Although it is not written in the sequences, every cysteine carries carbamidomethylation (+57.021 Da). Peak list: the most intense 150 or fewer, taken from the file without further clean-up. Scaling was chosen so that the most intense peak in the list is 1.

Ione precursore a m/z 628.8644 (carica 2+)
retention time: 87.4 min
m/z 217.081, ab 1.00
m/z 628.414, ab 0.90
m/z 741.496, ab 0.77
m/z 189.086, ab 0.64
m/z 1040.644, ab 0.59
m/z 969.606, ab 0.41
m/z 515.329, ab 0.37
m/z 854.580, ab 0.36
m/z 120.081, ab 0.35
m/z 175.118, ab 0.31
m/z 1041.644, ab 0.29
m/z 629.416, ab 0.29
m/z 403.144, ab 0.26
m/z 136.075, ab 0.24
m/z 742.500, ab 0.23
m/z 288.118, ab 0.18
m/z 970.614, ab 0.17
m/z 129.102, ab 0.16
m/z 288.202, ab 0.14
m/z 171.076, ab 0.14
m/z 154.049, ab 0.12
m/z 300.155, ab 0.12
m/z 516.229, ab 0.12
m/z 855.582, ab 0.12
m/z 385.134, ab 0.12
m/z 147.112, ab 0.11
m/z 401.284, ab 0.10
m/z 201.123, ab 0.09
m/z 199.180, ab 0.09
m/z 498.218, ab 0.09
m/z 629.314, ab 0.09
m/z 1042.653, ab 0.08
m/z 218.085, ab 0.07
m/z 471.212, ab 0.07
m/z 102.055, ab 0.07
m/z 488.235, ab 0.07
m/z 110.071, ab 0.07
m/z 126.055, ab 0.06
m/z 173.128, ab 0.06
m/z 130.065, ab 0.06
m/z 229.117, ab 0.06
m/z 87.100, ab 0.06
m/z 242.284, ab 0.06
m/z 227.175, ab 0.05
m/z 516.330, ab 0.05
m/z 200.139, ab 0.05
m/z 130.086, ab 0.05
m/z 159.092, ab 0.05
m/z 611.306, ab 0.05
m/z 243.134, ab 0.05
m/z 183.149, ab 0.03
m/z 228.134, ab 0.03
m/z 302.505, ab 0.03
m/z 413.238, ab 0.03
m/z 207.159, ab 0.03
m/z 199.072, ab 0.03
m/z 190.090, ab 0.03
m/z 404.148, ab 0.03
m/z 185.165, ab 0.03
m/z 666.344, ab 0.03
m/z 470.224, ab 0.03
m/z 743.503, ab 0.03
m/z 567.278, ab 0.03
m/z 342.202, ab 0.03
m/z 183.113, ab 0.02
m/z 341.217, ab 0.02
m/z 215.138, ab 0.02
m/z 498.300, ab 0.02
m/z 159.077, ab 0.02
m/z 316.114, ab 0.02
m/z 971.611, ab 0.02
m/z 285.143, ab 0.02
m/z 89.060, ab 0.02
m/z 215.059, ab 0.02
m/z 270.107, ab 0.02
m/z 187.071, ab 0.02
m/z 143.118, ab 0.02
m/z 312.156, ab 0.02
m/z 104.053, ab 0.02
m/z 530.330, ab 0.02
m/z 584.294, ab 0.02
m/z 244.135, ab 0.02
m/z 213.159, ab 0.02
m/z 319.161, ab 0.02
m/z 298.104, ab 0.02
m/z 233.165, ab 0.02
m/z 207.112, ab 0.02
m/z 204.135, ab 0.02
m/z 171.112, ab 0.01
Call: SEADLLLNLLR [99%]
PTMs: none; Calculated mass: 1255.7136 Da; Precursor mass error: +0.5 ppm; Intensity explained: 68%; Cleavages seen: 8 of 10; Protein: Proteasome inhibitor PI31 subunit (100122261, A0A7M7G7Z4); Species: Nasonia vitripennis; Stretches of unproven order: S1-E2
Peak assignments: 217.081 = b2; 741.496 = y6; 189.086 = a2; 1040.644 = y9; 969.606 = y8; 515.329 = y4; 854.580 = y7; 175.118 = y1; 1041.644 = y9 isotope; 403.144 = b4; 742.500 = y6 isotope; 288.118 = b3; 970.614 = y8 isotope; 288.202 = y2; 300.155 = internal ADL; 516.229 = b5; 855.582 = y7 isotope; 385.134 = b4-18; 401.284 = y3; 201.123 = internal DL-28; 199.180 = internal LL-28; 498.218 = b5-18; 1042.653 = y9 2nd isotope; 218.085 = b2 isotope; 102.055 = immonium E; 488.235 = a5; 229.117 = internal DL; 227.175 = internal LL; 516.330 = y4 isotope; 200.139 = internal LN-28; 611.306 = b6-18; 228.134 = internal LN; 413.238 = internal ADLL; 199.072 = b2-18; 190.090 = a2 isotope; 404.148 = b4 isotope; 743.503 = y6 2nd isotope; 342.202 = internal DLL; 341.217 = internal LLN; 498.300 = y4-17; 159.077 = internal AD-28; 316.114 = internal EAD; 971.611 = y8 2nd isotope; 270.107 = b3-18; 187.071 = internal AD; 298.104 = internal EAD-18

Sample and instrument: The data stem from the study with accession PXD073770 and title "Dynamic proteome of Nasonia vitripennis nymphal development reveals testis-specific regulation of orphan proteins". Species sampled: Nasonia vitripennis. Digestion protease: trypsin. Instrument of acquisition: Q Exactive HF.